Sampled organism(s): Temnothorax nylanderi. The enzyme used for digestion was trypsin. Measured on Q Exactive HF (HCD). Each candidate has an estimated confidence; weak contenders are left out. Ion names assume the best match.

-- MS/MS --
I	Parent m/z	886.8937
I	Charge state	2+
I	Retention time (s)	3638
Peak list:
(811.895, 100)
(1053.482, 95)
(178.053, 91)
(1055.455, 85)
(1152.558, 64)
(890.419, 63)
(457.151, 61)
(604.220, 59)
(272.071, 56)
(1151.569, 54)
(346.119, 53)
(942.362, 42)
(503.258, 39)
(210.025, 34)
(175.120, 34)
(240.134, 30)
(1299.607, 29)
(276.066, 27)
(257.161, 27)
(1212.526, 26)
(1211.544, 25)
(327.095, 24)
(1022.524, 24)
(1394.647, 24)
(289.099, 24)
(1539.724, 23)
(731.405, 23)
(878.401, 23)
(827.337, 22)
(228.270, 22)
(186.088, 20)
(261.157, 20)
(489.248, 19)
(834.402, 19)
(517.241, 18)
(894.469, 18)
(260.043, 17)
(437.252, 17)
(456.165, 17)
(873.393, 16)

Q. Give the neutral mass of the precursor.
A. M = (m/z − 1.00728) × 2 = 1771.773 Da.

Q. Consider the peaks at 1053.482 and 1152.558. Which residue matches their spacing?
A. Gap 99.076: valine (V), residue mass 99.068.

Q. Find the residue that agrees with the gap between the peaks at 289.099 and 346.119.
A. The peaks are 57.020 apart, matching glycine (G) with residue mass 57.021.

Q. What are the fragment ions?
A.
- 186.088: int. GQ
- 261.157: y2
- 272.071: b2-NH3
- 289.099: b2
- 346.119: b3
- 456.165: b4-H2O
- 457.151: b4-NH3
- 503.258: y5
- 604.220: b5-NH3
- 873.393: y9-NH3
- 890.419: y9
- 1053.482: y10
- 1152.558: y11
- 1299.607: y12

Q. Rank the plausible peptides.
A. QC(cam)GQFVYGGC(cam)LGNANK, almost certain, 99%
Likely interfering peptide: DC(cam)NGDGVIDC(cam)DDYVR (2+), giving y1 175.120, b2 276.066, y3 437.252, y6 827.337, y7 942.362, y8 1055.455, y10 1211.544